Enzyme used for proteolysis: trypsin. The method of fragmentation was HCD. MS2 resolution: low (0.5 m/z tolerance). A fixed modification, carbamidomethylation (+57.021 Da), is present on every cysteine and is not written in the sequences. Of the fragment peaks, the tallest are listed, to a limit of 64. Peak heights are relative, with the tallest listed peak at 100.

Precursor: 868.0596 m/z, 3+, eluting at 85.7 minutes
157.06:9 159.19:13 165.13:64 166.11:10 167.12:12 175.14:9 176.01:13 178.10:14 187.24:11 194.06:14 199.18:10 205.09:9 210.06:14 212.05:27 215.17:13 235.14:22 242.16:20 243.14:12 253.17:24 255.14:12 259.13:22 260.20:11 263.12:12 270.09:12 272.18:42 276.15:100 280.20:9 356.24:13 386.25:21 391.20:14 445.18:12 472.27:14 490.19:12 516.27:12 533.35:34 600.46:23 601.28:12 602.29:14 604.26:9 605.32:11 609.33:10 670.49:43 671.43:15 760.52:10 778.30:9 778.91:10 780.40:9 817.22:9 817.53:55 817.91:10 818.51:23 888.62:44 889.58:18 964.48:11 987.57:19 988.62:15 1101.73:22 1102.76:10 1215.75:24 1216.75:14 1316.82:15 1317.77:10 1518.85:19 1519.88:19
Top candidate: FQVDFQMGMSDTNNVAFHFNPR
Reliability: 0.99
Modifications: none; Calculated mass: 2601.1529 Da; Intensity explained: 45%; Backbone bonds with an ion: 13 of 21; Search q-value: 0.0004; Precursor neutral mass: 2601.157 Da
Peak assignments:
- 175.14: y1
- 272.18: y2
- 386.25: y3
- 533.35: y4
- 670.49: y5
- 817.53: y6
- 888.62: y7
- 987.57: y8
- 1101.73: y9
- 1215.75: y10
- 1316.82: y11
- 1518.85: y13
- 276.15: b2
- 671.43: y5 M+1
- 889.58: y7 M+1
- 1102.76: y9 M+1
- 1216.75: y10 M+1
- 1317.77: y11 M+1
- 1519.88: y13 M+1